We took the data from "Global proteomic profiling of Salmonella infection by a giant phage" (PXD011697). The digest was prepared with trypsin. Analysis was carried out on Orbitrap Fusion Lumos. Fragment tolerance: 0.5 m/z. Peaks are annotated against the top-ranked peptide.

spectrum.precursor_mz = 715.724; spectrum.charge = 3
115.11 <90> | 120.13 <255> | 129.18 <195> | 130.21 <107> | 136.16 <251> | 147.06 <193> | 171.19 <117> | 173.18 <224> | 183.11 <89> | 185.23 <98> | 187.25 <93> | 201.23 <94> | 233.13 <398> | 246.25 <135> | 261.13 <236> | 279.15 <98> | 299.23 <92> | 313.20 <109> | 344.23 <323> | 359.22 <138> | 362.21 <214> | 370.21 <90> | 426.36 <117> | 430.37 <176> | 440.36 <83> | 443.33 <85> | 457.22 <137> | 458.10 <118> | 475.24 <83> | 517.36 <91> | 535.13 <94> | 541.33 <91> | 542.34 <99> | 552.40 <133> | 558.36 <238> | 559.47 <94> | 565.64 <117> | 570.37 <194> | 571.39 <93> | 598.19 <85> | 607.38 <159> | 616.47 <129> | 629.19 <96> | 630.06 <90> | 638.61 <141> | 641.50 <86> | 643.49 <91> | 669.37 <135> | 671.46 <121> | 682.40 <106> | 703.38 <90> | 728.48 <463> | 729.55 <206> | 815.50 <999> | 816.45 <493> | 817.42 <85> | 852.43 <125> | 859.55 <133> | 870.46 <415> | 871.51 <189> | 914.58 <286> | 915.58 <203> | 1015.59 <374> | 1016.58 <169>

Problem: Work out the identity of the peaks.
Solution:
y1 +K: 147.06
y2 +V: 246.25
y3 +L: 359.22
y4 +A: 430.37
y5 +Q: 558.36
y6 +I: 671.46
y7 +G: 728.48
y8 +S: 815.50
y9 +V: 914.58
y10 +T: 1015.59
y12²⁺ +PY: 638.61
b5: 682.40
b7 +ST: 870.46
b10²⁺ +PYT: 616.47
y5-NH3: 541.33
b7-H2O: 852.43
b2²⁺ or y1-H2O: 129.18
imm. F: 120.13
imm. Y: 136.16
y5 13C: 559.47
y7 13C: 729.55
y8 13C: 816.45
b7 13C: 871.51
y9 13C: 915.58
y10 13C: 1016.58

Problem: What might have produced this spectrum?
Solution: KKYDFSTPYTVSGIQALVK
Estimated confidence: 99%
Other candidates: n/a

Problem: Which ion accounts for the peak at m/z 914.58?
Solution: The signal at m/z 914.58 is annotated y9: the last 9 residues (VSGIQALVK), charge 1+.

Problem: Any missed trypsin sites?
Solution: Cleavage did not occur after K1 and K2; the total is 2.

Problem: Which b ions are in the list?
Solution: b5, b7 and b10.